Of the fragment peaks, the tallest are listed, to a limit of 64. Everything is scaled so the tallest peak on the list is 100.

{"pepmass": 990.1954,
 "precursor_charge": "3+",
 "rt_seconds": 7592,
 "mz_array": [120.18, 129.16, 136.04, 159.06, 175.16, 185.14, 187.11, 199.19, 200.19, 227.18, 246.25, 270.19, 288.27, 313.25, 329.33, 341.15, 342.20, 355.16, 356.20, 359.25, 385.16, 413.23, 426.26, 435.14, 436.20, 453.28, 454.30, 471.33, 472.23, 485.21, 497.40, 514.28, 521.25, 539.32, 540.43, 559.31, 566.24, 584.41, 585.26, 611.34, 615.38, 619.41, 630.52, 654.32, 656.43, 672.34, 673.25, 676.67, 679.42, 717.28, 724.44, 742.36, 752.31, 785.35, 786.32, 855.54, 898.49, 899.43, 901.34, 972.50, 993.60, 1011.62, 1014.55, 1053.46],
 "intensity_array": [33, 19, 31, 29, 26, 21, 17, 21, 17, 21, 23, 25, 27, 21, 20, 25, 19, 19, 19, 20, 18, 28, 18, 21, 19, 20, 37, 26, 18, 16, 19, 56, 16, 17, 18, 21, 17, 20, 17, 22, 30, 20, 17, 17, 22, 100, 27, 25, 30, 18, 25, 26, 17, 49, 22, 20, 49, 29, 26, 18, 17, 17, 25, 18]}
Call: SAAQLLSALSEFATLNPGDAILLGTPQNR (confidence 90%)
PTMs: none; Elemental formula: C130H214N36O43; Monoisotopic mass: 2967.5665 Da; Mass error: -0.7 ppm; Bonds covered: 13 of 28; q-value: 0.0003; Observed mass: 2967.564 Da; Residues the ladder does not order: S1-A2, A3-L5, S7-A8, S10-L15, N16-A20, P26-N28
Peak labels:
* 175.16 = y1 +R
* 514.28 = y4 +PQN
* 615.38 = y5 +T
* 672.34 = y6 +G
* 785.35 = y7 +L
* 898.49 = y8 +L
* 1011.62 = y9 +I
* 159.06 = b2 +SA
* 471.33 = b5 +AQL
* 584.41 = b6 +L
* 742.36 = b8 +SA
* 855.54 = b9 +L
* 752.31 = b15^2
* 993.60 = y9-H2O
* 341.15 = b4-NH3
* 453.28 = b5-H2O
* 454.30 = b5-NH3
* 654.32 = b7-NH3 or y6-H2O
* 724.44 = b8-H2O or y14-H2O^2
* 120.18 = immonium F
* 673.25 = y6 13C
* 786.32 = y7 13C
* 899.43 = y8 13C

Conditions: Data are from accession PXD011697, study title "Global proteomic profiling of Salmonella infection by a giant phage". Experimental condition: organism: Salmonella enterica serovar Typhimurium; material: cells; medium: M9CA medium with glucose. Proteolytic enzyme: trypsin. MS/MS acquired on Orbitrap Fusion Lumos. Fragment masses are of low resolution, good to about 0.5 m/z.